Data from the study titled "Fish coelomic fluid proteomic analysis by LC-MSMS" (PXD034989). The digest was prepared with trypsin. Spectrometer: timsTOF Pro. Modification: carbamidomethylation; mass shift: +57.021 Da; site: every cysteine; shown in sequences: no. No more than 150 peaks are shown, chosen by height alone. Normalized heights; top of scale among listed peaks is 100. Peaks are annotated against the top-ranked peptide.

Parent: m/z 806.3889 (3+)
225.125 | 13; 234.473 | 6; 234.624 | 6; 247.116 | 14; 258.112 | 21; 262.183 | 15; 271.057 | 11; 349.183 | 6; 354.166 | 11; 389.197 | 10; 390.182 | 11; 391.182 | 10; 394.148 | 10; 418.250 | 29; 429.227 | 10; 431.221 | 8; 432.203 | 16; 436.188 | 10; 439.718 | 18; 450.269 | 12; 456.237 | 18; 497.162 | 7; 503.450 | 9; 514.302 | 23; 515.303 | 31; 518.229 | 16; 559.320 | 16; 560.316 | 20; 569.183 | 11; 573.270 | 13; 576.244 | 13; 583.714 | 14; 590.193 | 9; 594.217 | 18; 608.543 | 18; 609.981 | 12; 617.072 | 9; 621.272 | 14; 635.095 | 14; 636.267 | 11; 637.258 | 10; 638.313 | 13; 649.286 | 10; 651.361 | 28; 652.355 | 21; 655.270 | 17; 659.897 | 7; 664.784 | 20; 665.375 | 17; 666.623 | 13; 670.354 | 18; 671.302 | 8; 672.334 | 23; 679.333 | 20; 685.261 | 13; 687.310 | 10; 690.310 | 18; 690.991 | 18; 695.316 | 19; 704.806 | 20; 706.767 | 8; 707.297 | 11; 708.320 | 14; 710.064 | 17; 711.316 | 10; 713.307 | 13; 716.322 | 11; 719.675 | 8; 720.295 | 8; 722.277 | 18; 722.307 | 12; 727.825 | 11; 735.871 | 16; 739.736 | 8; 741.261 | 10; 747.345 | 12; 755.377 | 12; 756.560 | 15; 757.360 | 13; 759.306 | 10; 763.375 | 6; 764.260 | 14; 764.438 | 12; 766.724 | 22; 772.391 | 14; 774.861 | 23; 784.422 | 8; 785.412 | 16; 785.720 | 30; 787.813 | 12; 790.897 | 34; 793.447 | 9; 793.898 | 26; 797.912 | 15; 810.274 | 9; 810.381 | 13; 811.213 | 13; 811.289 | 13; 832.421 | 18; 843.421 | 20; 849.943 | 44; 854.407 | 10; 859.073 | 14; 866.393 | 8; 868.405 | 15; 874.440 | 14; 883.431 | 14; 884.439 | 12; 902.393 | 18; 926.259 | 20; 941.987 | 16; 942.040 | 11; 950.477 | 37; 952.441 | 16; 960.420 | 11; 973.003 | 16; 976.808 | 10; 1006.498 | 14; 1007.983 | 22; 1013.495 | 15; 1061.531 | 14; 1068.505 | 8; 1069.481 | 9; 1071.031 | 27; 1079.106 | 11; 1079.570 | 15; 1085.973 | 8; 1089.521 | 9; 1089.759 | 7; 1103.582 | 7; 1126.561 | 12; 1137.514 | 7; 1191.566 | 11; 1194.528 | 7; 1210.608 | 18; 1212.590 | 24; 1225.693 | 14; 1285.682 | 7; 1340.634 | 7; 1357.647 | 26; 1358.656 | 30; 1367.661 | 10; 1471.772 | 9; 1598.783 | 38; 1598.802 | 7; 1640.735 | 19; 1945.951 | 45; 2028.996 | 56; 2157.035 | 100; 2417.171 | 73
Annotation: y(4) (514.302) | y(5) (651.361) | y(6) (764.438) | y(7)^2 (418.250) | y(9) (1079.570) | y(10) (1210.608) | y(11) (1357.647) | y(11)^2 (679.333) | y(12)^2 (735.871) | y(13) (1598.783) | y(16)^2 (950.477) | y(17) (2028.996) | y(18) (2157.035) | b(4) (518.229) | b(6) (720.295) | b(16)^2 (952.441) | y(9)-H2O (1061.531) | y(11)-NH3 (1340.634) | y(13)-H2O^2 (790.897) | y(17)-NH3^2 (1006.498) | y(19)-H2O^2 (1126.561) | b(7)-CH4SO (755.377) | b(8)-CH4SO (883.431) | precursor (2417.171) | b(8)-CH4SO+i (884.439) | y(11)+i (1358.656)
Likeliest peptide: M[Oxidation]IQEMAVQLFMDEALHPELR - 0.98
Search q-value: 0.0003